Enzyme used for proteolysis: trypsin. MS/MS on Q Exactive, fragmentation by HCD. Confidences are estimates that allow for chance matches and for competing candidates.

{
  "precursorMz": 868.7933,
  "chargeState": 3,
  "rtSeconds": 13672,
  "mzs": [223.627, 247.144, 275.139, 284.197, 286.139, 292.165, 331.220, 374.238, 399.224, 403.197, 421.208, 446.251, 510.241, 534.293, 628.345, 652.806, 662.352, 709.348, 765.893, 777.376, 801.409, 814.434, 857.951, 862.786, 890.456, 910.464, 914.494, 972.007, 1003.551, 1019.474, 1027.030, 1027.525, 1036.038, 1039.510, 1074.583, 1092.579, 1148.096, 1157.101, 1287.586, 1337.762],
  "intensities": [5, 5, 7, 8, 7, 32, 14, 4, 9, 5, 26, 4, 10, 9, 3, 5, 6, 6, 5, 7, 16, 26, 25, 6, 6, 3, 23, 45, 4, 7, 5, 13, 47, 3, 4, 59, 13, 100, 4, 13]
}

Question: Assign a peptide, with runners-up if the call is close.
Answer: YKELQDIIAILGLDELSEDDRR - 99%

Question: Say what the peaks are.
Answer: 223.627 y3^2 | 275.139 b2-17 | 284.197 internal ILG | 286.139 internal GLD | 292.165 b2 | 331.220 y2 | 399.224 internal LGLD | 403.197 b3-18 | 421.208 b3 | 446.251 y3 | 510.241 y8^2 | 534.293 b4 | 652.806 y11^2 | 662.352 b5 | 709.348 y12^2 | 765.893 y13^2 | 777.376 b6 | 801.409 y14^2 | 814.434 y21^3 | 862.786 parent-18^3 | 890.456 b7 | 972.007 y17^2 | 1003.551 b8 | 1019.474 y8 | 1027.030 y18-18^2 | 1027.525 y18-17^2 | 1036.038 y18^2 | 1074.583 b9 | 1092.579 y19^2 | 1148.096 y20-18^2 | 1157.101 y20^2 | 1287.586 y11-17